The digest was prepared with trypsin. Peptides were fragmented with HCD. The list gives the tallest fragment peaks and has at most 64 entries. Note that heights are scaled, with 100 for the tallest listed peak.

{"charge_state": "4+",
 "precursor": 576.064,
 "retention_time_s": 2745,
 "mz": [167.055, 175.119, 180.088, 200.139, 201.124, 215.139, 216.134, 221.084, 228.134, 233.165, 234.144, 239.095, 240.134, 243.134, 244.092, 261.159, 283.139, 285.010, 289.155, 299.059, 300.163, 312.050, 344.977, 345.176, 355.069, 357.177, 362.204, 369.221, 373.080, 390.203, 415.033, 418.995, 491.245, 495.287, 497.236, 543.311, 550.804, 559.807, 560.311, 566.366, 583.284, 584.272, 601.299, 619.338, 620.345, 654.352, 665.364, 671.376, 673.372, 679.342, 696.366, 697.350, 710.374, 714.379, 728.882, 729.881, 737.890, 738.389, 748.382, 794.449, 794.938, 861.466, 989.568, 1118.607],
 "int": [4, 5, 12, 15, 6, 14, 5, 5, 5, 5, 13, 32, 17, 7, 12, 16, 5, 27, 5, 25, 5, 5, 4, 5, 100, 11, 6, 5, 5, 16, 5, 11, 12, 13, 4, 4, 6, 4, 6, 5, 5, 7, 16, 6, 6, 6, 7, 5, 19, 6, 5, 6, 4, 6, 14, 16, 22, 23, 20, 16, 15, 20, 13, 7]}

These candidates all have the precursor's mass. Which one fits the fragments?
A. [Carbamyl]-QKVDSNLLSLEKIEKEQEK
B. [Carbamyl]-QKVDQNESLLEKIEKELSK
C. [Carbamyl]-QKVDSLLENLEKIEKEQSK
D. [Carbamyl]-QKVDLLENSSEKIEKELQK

C. Matched b and y ion counts: 2 for A, 2 for B, 15 for C and 1 for D.

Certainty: confident
Assigned peaks: y2-18 (216.134) | y2 (234.144) | b2-17 (283.139) | b2 (300.163) | y3-17 (345.176) | int LEN (357.177) | y3 (362.204) | y4 (491.245) | y8^2 (495.287) | b4-17 (497.236) | y9-18^2 (550.804) | y9^2 (559.807) | y9^2 M+1 (560.311) | b5-18 (583.284) | b5-17 (584.272) | b5 (601.299) | y5 (619.338) | y11^2 (673.372) | b6-18 (696.366) | b6-17 (697.350) | b6 (714.379) | y12-18^2 (728.882) | y12^2 (737.890) | y12^2 M+1 (738.389) | y6 (748.382) | y7 (861.466) | y8 (989.568) | y9 (1118.607)